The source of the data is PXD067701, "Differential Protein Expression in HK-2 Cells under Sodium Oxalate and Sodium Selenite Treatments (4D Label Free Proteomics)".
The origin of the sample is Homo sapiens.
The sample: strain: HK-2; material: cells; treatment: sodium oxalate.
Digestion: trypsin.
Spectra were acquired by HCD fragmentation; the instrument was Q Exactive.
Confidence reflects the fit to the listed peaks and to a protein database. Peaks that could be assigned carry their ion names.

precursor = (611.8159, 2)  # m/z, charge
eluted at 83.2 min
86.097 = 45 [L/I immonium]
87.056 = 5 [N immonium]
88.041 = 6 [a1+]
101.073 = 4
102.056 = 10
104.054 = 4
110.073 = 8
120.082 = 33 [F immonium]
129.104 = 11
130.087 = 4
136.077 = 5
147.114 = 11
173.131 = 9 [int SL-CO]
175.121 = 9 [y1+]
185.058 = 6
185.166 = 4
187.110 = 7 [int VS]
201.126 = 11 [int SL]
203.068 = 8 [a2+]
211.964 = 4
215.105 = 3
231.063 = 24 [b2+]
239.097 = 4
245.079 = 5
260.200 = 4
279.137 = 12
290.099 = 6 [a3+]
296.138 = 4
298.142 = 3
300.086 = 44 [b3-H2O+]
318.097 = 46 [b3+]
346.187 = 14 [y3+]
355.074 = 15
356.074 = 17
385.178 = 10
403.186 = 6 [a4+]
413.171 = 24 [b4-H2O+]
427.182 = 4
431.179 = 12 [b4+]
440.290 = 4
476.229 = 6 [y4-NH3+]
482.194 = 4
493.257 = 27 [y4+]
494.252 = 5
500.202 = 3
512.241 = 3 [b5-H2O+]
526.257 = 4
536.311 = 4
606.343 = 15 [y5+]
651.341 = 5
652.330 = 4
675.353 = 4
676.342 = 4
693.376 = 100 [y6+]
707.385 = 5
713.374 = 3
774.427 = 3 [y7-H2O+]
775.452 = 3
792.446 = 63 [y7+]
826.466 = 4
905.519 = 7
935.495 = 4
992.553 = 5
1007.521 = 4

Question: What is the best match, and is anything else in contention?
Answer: DDSLVSIFGNR
Estimated probability: 99%
Close rivals: n/a

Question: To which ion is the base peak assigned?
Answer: Identity of m/z 693.376: y6+ - the last 6 residues (SIFGNR), charge 1+.

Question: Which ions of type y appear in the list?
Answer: y1, y3, y4, y5, y6 and y7.